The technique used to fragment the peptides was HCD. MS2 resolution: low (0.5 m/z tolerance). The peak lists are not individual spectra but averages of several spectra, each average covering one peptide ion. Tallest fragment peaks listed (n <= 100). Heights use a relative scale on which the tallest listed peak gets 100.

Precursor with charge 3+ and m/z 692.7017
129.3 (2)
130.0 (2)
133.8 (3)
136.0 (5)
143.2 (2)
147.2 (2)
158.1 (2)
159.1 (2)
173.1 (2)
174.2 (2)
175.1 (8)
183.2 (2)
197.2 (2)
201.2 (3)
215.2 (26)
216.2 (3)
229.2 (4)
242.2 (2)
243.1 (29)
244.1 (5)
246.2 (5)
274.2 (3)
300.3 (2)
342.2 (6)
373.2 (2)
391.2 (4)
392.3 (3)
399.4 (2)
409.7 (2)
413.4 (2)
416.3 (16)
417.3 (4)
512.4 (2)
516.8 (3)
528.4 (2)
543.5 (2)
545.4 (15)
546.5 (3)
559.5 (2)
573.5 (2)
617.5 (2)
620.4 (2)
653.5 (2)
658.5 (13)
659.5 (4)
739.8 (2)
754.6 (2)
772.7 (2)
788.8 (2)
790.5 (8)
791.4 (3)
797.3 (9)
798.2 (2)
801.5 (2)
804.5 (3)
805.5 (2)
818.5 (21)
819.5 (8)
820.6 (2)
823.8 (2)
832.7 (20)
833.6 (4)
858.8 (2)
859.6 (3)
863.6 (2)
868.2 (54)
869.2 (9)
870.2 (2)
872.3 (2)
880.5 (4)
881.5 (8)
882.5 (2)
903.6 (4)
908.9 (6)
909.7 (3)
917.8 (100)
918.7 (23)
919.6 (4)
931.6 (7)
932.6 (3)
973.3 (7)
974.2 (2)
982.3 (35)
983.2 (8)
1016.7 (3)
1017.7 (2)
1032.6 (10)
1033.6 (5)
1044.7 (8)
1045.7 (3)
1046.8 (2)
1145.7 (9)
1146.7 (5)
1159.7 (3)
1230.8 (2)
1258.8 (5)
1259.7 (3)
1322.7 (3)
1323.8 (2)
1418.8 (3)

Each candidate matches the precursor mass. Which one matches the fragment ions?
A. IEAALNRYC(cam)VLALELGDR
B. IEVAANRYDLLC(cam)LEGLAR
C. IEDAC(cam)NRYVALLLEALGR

B: IEVAANRYDLLC(cam)LEGLAR. The b and y ions that match come to 10 for A, 28 for B and 11 for C.

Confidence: high
Marked peaks:
- immonium Y, 136.0
- y1, 175.1
- a2, 215.2
- y2-NH3, 229.2
- b2, 243.1
- y2, 246.2
- y4, 416.3
- y4 isotope, 417.3
- b9 2+, 516.8
- y5, 545.4
- y5 isotope, 546.5
- y6, 658.5
- y6 isotope, 659.5
- y13 2+, 797.3
- y7-NH3, 801.5
- y7, 818.5
- y7 isotope, 819.5
- y14 2+, 832.7
- y15 2+, 868.2
- y16 2+, 917.8
- y8, 931.6
- y8 isotope, 932.6
- y17 2+, 982.3
- b9, 1032.6
- b9 isotope, 1033.6
- y9, 1044.7
- y9 isotope, 1045.7
- b10, 1145.7
- b10 isotope, 1146.7
- y10, 1159.7
- b11, 1258.8
- b11 isotope, 1259.7
- y11, 1322.7
- y11 isotope, 1323.8
- b12, 1418.8